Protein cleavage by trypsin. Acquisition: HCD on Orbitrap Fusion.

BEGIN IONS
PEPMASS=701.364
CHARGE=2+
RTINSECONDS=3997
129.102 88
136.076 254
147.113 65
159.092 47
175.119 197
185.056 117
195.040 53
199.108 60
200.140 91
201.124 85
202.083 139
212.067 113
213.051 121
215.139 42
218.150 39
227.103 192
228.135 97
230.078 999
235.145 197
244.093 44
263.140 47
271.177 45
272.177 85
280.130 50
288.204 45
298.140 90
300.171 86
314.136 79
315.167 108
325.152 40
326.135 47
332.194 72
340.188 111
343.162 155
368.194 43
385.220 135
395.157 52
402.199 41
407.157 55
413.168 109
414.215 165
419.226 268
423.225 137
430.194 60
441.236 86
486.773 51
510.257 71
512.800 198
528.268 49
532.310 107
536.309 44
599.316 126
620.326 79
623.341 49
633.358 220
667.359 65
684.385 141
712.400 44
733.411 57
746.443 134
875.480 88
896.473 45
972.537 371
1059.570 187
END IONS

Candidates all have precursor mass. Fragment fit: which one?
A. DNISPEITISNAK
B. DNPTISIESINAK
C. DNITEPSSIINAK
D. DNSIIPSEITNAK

A

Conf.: 99%
Assignments:
- y1-H2O, 129.102
- y1, 147.113
- internal-PE-CO, 199.108
- y2-H2O, 200.140
- y2-NH3, 201.124
- a2, 202.083
- b2-H2O, 212.067
- b2-NH3, 213.051
- internal-IT, 215.139
- y2, 218.150
- internal-PE, 227.103
- internal-NI, 228.135
- b2, 230.078
- internal-SPE, 314.136
- a3, 315.167
- b3-H2O, 325.152
- b3-NH3, 326.135
- y3, 332.194
- internal-PEI, 340.188
- b3, 343.162
- y4-NH3, 402.199
- b4-NH3, 413.168
- y4, 419.226
- b4, 430.194
- internal-PEIT, 441.236
- y9++, 486.773
- y5, 532.310
- y6, 633.358
- y7, 746.443
- y8, 875.480
- y9, 972.537
- y10, 1059.570